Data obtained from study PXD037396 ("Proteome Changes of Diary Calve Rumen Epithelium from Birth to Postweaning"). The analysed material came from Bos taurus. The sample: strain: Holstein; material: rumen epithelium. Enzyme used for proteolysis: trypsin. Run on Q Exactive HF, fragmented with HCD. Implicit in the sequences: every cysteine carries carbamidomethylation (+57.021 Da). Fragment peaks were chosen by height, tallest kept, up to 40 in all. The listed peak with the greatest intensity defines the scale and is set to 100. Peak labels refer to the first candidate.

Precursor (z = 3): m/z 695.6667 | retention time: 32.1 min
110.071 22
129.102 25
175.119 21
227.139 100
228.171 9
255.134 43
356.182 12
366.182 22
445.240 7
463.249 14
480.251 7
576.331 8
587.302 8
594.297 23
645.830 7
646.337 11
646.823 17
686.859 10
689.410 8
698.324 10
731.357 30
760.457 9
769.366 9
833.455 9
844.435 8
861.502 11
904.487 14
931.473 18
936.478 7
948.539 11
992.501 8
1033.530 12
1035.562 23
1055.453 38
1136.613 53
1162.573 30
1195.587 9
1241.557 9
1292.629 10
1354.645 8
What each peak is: 175.12 = y1 +R | 480.25 = y4 +FSA | 594.30 = y5 +N | 731.36 = y6 +H | 366.18 = y6++ | 844.44 = y7 +L | 931.47 = y8 +S | 698.32 = b6 | 769.37 = b7 +A | 1055.45 = b11 | 1241.56 = b13 +VS | 1354.65 = b14 +L | 110.07 = immonium H
Suggested sequence: (+42.01)-MERPAAAGGGDVSLHNFSAR
Probability correct: 0.90
Modified residues: acetylation on the N-terminus
Precursor error: -3.6 ppm
Intensity explained: 32%
Backbone bonds with an ion: 9 of 19
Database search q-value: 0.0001
Source protein: Proteasome assembly chaperone 4 (PSMG4, F1MDD0)
Protein positions: 1-20
Taxon: Bos taurus